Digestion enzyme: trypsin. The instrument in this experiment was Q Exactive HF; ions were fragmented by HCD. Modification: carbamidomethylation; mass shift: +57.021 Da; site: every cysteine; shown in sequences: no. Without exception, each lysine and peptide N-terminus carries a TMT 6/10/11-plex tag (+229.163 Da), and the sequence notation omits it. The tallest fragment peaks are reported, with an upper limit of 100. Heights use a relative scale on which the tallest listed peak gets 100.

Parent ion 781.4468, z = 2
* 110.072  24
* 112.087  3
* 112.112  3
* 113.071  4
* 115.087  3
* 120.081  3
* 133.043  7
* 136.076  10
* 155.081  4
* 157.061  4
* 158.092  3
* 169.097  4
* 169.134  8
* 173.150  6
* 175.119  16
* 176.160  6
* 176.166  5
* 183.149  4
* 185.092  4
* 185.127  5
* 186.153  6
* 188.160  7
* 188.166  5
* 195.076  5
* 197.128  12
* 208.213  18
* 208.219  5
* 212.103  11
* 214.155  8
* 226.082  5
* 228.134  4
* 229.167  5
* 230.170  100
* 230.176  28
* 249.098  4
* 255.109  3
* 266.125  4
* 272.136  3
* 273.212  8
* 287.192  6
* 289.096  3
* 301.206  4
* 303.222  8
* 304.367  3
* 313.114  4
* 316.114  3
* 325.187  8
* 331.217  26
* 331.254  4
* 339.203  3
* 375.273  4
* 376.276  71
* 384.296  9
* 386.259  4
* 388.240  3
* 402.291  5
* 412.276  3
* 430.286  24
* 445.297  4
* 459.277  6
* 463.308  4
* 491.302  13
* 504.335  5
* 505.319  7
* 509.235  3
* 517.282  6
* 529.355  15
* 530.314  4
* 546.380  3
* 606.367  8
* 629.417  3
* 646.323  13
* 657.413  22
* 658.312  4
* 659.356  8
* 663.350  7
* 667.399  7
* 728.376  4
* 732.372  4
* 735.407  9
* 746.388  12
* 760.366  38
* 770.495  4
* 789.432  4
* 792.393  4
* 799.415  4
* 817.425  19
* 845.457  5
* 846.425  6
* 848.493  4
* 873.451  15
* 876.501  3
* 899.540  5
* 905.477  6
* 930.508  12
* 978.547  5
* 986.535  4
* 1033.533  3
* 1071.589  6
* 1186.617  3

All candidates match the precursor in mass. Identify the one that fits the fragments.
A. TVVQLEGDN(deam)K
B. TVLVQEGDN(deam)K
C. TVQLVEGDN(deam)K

A, sequence TVVQLEGDN(deam)K.

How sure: 0.99
Fragment assignments:
| m/z | ion |
|---|---|
| 230.170 | tag ion |
| 303.222 | a1 |
| 331.217 | b1 |
| 376.276 | y1 |
| 402.291 | a2 |
| 412.276 | b2-H2O |
| 430.286 | b2 |
| 491.302 | y2 |
| 529.355 | b3 |
| 629.417 | a4 |
| 646.323 | y4-NH3 |
| 657.413 | b4 |
| 663.350 | y4 |
| 770.495 | b5 |
| 792.393 | y5 |
| 899.540 | b6 |
| 905.477 | y6 |
| 1033.533 | y7 |
| 1071.589 | b8 |
| 1186.617 | b9 |